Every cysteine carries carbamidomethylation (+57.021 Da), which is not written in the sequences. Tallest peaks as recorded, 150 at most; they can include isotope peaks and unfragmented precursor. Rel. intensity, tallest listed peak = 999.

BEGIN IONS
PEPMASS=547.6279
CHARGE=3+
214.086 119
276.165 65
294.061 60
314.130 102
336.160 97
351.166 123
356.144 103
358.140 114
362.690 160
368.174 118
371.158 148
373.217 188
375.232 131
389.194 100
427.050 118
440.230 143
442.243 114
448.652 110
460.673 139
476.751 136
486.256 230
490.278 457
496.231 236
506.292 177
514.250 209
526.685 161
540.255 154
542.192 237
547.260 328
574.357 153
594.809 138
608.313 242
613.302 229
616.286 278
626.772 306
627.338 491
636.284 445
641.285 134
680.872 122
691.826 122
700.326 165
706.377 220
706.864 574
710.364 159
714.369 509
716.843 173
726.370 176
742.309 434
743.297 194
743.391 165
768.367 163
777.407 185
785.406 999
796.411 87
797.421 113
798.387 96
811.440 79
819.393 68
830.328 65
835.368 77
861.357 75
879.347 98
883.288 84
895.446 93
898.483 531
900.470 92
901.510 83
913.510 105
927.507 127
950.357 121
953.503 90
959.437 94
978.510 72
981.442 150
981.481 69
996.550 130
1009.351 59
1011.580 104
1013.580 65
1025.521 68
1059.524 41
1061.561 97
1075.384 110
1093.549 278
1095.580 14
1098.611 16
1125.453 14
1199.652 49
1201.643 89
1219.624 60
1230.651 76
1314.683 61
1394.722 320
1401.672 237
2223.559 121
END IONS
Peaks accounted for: 490.278 -> y4; 627.338 -> y5 +H; 714.369 -> y6 +S; 785.406 -> y7 +A; 898.483 -> y8 +L; 1011.580 -> y9 +L; 506.292 -> y9^2; 1098.611 -> y10 +S; 1199.652 -> y11 +T; 1314.683 -> y12 +D; 706.377 -> y13^2 +P; 743.391 -> b7; 927.507 -> b9 +LA; 768.367 -> y7-NH3; 1394.722 -> y13-NH3; 726.370 -> b7-NH3; 996.550 -> b10-H2O; 514.250 -> internal-PDTSL
Candidate: KTPDTSLLASHMLAR (confidence 99%)
Precursor mass error: -5.9 ppm | Bond coverage: 10 of 14 | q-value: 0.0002 | Protein match: Prostaglandin F2 receptor negative regulator (Ptgfrn, Q9WV91) | Position in protein: 319-333 | Order not shown by the fragments: K1-T2, M12-R15

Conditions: Species: Mus musculus. The sample: material: sperm from caudal epididymis; time: 8 weeks old; multiplexed genotypes: Tmem232 knockout and wild type. Protease: trypsin. The measurements were made on timsTOF Pro. Charge deconvolution was applied to those fragments whose charge was readable.